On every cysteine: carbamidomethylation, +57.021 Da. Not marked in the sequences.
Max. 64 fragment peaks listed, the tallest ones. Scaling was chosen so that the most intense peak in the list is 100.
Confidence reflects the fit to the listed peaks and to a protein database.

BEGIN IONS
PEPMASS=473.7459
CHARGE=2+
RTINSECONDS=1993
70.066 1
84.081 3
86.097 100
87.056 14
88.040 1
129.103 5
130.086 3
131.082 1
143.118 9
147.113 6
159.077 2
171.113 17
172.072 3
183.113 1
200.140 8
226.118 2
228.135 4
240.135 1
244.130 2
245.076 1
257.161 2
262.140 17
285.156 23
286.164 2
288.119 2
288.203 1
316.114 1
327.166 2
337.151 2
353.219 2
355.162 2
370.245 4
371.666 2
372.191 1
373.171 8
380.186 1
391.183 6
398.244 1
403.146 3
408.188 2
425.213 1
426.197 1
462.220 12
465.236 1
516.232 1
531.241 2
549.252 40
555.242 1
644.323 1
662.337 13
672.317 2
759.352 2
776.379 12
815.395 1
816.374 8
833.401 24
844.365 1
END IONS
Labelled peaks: Imm-L/I 86.097, y5 549.252, y8 833.401, b3 285.156, b2 171.113, y2 262.140, Imm-N 87.056, y6 662.337, y4 462.220, y7 776.379, a2 143.118, y8-NH3 816.374, int. NL-CO 200.140, y3-H2O 373.171, y3 391.183, y1 147.113, y1-H2O 129.103, int. NL 228.135, a4 370.245, int. GN 172.072, int. SAED 403.146, Imm-K-NH3 84.081, y1-NH3 130.086, y7-NH3 759.352, int. SA 159.077, y2-H2O 244.130, a3 257.161, int. SAE 288.119, y5-H2O 531.241, y8-H2O 815.395, int. GNLS 372.191, y6-H2O 644.323, Imm-D 88.040, int. AED 316.114, int. ED 245.076, precursor-NH3 2+ 465.236, b4 398.244, int. SA-CO 131.082
Rank 1: LGNLSAEDK (secure, 99%)
Chemical formula: C39H67N11O16
Precursor error: +0.6 ppm
Explained intensity: 92%
Bonds covered: 8 of 8
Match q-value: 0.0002
Precursor neutral mass: 945.477 Da

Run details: The sample is from Segatella baroniae B14. Sample conditions: strain: B14; material: cells; medium: M2-B. Enzyme used for proteolysis: trypsin. Instrument: Q Exactive HF; fragmentation: HCD.